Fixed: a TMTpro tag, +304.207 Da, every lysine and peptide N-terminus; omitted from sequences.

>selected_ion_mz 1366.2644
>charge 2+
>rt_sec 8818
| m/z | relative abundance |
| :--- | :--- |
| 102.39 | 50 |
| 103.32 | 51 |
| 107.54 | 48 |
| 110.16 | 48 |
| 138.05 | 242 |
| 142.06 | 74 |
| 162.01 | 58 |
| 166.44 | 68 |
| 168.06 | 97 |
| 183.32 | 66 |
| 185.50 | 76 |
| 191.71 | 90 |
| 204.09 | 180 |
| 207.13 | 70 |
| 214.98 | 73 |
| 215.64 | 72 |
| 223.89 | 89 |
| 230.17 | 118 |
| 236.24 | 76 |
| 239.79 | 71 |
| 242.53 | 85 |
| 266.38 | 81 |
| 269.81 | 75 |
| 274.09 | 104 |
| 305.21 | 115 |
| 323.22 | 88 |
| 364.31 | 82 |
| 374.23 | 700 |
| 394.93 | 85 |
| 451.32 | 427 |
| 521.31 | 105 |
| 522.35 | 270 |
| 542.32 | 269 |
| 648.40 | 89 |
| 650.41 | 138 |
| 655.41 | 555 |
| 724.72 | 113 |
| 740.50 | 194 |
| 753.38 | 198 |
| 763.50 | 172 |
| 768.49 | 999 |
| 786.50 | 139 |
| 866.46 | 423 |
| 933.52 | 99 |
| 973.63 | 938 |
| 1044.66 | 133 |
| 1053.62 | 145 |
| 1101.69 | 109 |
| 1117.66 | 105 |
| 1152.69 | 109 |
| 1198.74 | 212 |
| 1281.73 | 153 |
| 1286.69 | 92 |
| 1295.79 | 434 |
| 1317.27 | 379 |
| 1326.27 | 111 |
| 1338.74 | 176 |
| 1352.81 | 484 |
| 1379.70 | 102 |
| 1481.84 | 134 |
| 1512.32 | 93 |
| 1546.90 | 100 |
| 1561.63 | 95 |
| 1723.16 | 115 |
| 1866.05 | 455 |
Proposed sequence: S(+79.97)PALLPSTVEGPPGAPLLQAK, 99%
PTMs: phosphorylation on S1 | Elemental formula: C109[13C]14H206N25[15N]4O37P | Theoretical neutral mass: 2730.5218 Da | Error: -2.8 ppm | Observed mass: 2730.514 Da | Order taken from the database: S1-L4, P6-E10, P16-L17
Explained peaks: intact tag at 305.21; y(1) at 451.32; y(2) at 522.35; b(3)-H3PO4 at 542.32; y(10)²⁺ at 648.40; y(3) at 650.41; b(4)-H3PO4 at 655.41; b(4) at 753.38; y(4) at 763.50; b(5)-H3PO4 at 768.49; b(5) at 866.46; y(6) at 973.63; y(7) at 1044.66; b(8)-H3PO4 at 1053.62; y(8) at 1101.69; b(9)-H3PO4 at 1152.69; y(9) at 1198.74; b(10)-H3PO4 at 1281.73; y(10) at 1295.79; parent-H3PO4²⁺ at 1317.27; b(11)-H3PO4 at 1338.74; y(11) at 1352.81; b(10) at 1379.70; y(16) at 1866.05

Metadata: Recorded for this sample: fraction: 5. Digest: trypsin. Fragmentation by HCD.